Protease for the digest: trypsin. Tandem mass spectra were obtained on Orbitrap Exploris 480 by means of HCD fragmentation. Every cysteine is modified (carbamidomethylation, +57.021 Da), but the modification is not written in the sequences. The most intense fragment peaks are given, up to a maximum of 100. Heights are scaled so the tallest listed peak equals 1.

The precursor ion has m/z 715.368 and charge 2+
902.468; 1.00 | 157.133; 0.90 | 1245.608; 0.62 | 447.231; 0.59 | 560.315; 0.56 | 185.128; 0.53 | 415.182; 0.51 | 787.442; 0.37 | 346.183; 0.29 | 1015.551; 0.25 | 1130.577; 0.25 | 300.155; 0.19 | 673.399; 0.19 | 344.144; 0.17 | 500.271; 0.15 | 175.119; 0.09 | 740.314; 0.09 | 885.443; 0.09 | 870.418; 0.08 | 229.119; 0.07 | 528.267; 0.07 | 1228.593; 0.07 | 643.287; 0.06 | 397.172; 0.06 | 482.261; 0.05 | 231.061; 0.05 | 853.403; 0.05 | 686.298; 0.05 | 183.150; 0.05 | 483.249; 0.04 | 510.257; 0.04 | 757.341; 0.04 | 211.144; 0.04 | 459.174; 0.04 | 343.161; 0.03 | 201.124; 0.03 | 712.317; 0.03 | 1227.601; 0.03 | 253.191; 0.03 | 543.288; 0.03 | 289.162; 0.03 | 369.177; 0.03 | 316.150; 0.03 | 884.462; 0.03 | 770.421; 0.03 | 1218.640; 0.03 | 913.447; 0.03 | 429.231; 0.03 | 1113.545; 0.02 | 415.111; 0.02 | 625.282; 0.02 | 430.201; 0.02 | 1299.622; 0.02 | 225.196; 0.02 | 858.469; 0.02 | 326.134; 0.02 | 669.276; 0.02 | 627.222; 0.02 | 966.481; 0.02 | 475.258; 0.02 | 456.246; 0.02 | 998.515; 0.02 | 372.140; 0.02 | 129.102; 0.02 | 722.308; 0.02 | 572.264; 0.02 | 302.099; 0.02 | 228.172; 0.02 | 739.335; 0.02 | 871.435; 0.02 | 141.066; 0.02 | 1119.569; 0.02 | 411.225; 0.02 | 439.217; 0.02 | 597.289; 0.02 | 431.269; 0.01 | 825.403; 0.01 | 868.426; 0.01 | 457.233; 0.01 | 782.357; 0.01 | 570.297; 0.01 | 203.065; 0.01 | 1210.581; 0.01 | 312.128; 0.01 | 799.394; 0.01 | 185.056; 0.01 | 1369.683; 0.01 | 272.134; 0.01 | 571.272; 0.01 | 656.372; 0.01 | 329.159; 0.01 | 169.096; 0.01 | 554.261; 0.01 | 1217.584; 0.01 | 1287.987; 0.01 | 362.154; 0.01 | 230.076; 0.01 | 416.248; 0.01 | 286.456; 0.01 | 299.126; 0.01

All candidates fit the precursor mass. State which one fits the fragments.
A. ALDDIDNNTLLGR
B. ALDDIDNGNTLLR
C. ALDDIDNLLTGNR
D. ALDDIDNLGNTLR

C, i.e. ALDDIDNLLTGNR. b and y ions matched to peaks: 13 for A, 13 for B, 18 for C and 15 for D.

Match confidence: 0.99
Peak identities:
175.119 → y1
289.162 → y2
346.183 → y3
447.231 → y4
560.315 → y5
673.399 → y6
787.442 → y7
902.468 → y8
1015.551 → y9
1130.577 → y10
1245.608 → y11
185.128 → b2
300.155 → b3
415.182 → b4
528.267 → b5
643.287 → b6
757.341 → b7
870.418 → b8
272.134 → y2-NH3
329.159 → y3-NH3
430.201 → y4-NH3
543.288 → y5-NH3
656.372 → y6-NH3
770.421 → y7-NH3
884.462 → y8-H2O
885.443 → y8-NH3
1113.545 → y10-NH3
1227.601 → y11-H2O
397.172 → b4-H2O
510.257 → b5-H2O
625.282 → b6-H2O
740.314 → b7-NH3
966.481 → b9-NH3
157.133 → a2
500.271 → a5
201.124 → internal-LD-CO
203.065 → internal-DD-CO
229.119 → internal-LD
230.076 → internal-DN
231.061 → internal-DD
343.161 → internal-IDN
344.144 → internal-LDD
456.246 → internal-IDNL
459.174 → internal-DDID